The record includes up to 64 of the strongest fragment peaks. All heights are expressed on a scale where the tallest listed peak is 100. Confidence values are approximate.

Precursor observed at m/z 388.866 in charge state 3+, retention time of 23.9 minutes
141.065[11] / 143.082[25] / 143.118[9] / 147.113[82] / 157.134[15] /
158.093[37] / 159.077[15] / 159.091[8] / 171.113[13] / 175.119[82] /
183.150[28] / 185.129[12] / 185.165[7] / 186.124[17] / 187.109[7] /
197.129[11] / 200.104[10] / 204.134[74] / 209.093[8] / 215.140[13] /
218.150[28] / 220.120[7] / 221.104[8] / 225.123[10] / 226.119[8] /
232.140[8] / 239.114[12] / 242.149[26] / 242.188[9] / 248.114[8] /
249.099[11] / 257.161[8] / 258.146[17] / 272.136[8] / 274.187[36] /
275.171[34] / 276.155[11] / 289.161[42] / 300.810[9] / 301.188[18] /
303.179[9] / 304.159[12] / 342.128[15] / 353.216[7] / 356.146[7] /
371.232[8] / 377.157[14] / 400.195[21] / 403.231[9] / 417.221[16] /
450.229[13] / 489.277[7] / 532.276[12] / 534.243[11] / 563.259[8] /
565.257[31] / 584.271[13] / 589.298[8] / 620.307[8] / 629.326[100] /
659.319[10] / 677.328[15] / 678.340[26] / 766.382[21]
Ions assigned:
  629.326 y5
  175.119 y1
  158.093 y1-17
  274.187 y2
  143.082 b2
  766.382 y6
  532.276 y4
  403.231 y3
  257.161 y2-17
  356.146 PEE internal
Candidate sequences: {"AAQQHPEEVR": "probable"}
Modifications: none
Calculated monoisotopic mass: 1163.5683 Da
Share of listed intensity explained: 28%
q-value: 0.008
Measured neutral mass: 1163.576 Da
Residues the ladder does not order: none

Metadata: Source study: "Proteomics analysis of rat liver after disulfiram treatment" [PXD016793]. The sample under study is from Rattus norvegicus. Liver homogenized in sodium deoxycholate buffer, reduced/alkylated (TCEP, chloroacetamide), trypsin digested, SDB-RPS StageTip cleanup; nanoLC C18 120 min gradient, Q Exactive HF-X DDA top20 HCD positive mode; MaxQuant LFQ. Sample details: strain: Sprague-Dawley; material: liver; treatment: none (standard diet alone); dose: 0 mg/kg body weight; medium: standard diet; time: 12 weeks. Protease used: trypsin. Peptides were fragmented with HCD.